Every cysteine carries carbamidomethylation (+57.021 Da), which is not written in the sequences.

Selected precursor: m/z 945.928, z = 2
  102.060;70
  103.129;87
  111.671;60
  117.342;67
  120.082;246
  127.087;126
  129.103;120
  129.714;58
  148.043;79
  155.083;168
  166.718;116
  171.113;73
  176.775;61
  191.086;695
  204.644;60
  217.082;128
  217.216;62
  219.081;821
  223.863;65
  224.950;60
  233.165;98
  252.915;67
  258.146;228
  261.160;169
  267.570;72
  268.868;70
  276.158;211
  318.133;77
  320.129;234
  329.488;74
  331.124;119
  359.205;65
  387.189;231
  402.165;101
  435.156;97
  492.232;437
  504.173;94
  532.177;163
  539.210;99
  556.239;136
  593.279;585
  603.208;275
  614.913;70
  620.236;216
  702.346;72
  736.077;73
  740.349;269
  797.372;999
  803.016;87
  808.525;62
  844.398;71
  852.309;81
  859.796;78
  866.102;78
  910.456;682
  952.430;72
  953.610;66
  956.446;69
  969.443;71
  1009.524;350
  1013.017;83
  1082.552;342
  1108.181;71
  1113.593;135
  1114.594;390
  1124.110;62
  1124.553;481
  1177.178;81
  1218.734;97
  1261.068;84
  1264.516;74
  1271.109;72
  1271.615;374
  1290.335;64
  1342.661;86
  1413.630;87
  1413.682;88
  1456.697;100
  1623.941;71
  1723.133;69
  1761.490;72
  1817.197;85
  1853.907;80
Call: M[Oxidation]ATDNAFDVLGFTSEEK, 0.99
Molecular formula: C81H123N19O31S; Bonds covered: 13 of 16; Species: Homo sapiens
Ions assigned: 276.158 = y2, 492.232 = y4, 593.279 = y5, 740.349 = y6, 797.372 = y7, 910.456 = y8, 1009.524 = y9, 1124.553 = y10, 1271.615 = y11, 1342.661 = y12, 1456.697 = y13, 219.081 = b2, 320.129 = b3, 435.156 = b4, 620.236 = b6, 129.103 = y1-H2O, 258.146 = y2-H2O, 387.189 = y3-H2O, 155.083 = b2-CH4SO, 532.177 = b5-NH3, 556.239 = b6-CH4SO, 603.208 = b6-NH3, 191.086 = a2, 171.113 = internal-LG, 217.082 = internal-TD, 318.133 = internal-TSE, 331.124 = internal-TDN, 402.165 = internal-ATDN, 120.082 = immonium F

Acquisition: The sample derives from Homo sapiens. Recorded for this sample: clinical group: histologically normal; time: adult; material: heart; extract: basic reversed-phase peptide fractionation; method: basic reversed-phase fractionation, LTQ Orbitrap Velos; fraction: 25. Fragmentation = HCD.